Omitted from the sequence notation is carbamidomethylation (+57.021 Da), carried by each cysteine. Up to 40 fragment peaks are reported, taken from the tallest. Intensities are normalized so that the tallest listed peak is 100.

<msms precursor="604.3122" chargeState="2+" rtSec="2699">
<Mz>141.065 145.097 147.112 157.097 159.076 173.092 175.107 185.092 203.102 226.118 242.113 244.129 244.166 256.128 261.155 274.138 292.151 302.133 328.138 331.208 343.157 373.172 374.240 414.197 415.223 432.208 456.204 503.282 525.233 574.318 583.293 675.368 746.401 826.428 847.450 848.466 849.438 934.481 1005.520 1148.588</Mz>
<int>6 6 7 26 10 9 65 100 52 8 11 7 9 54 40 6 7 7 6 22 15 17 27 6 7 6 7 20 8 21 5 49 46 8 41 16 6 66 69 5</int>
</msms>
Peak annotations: y1 = 147.112; y2 = 261.155; y3 = 374.240; y4 = 503.282; y5 = 574.318; y6 = 675.368; y7 = 746.401; y8 = 847.450; y9 = 934.481; y10 = 1005.520; b2 = 203.102; b3 = 274.138; y2-17 = 244.129; y8-18^2 = 415.223; b2-18 = 185.092; b3-18 = 256.128; b4-18 = 343.157; a2 = 175.107; int AS-18 = 141.065; int TA-28 = 145.097; int AS = 159.076; int TA = 173.092; int TAE = 302.133; int ATAE = 373.172
Best candidate: TTASTATAEINK (confidence 99%)
Error: +0.5 ppm
Explained intensity: 83%
Precursor neutral mass: 1206.610 Da
Order not fixed by the main ion series: none

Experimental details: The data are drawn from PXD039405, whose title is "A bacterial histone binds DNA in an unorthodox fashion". Sample details: organism: Bdellovibrio bacteriovorus; material: cells; extract: whole cell extract; method: Q Exactive, HCD, 120 min gradient. The protease used was trypsin. The technique used to fragment the peptides was HCD.